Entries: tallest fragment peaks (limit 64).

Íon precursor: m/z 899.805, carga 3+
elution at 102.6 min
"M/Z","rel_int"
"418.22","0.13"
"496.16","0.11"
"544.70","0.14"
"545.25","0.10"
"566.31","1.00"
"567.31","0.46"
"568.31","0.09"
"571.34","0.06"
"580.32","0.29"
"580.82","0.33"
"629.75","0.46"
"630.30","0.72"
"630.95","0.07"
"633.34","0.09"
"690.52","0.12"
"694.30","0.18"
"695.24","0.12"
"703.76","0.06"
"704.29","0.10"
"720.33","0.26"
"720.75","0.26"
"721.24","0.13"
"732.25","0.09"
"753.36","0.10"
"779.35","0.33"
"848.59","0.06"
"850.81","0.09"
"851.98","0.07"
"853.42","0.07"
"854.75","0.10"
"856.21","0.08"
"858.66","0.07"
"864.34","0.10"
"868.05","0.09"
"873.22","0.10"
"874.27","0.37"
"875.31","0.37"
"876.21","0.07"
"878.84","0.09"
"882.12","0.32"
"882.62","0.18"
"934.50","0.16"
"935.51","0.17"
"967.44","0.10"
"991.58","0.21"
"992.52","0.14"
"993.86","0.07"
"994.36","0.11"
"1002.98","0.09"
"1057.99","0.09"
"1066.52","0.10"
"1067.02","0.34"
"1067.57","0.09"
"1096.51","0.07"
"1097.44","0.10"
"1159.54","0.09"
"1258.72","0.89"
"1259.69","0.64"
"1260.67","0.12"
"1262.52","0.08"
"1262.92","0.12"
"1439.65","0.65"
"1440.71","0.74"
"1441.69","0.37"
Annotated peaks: {"566.31": "y4", "694.30": "y5", "967.44": "y8", "1096.51": "y9", "1439.65": "y12", "720.33": "y12++", "882.62": "y16++", "1097.44": "y21++", "418.22": "b1", "633.34": "b4", "690.52": "b5", "934.50": "b7", "991.58": "b8", "1159.54": "b10", "580.32": "b10++", "1258.72": "b11", "630.30": "b11++", "1002.98": "b18++", "1067.02": "b19++", "1262.52": "b22++", "567.31": "y4 13C", "992.52": "b8 13C", "1259.69": "b11 13C"}
Possible sequences:
* [TMTpro]-LSGAGPFGPAVPFVEDSAQPFFR	99%
Calculated monoisotopic mass: 2696.3923 Da
Explained intensity: 52%
Backbone bonds with an ion: 13 of 22
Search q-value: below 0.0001
Precursor neutral mass: 2696.393 Da

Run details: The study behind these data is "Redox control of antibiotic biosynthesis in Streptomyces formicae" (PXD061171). Species of origin: Streptomyces formicae. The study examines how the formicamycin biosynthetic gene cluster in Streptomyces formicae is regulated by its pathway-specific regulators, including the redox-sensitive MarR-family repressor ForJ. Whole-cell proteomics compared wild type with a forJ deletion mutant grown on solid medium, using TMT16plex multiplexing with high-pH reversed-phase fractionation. Sample conditions: material: whole-cell biomass; medium: SFM agar; time: 5 days growth. Protease for the digest: trypsin. Instrument and fragmentation method: Orbitrap Eclipse, CID. Fragment tolerance: 0.5 m/z.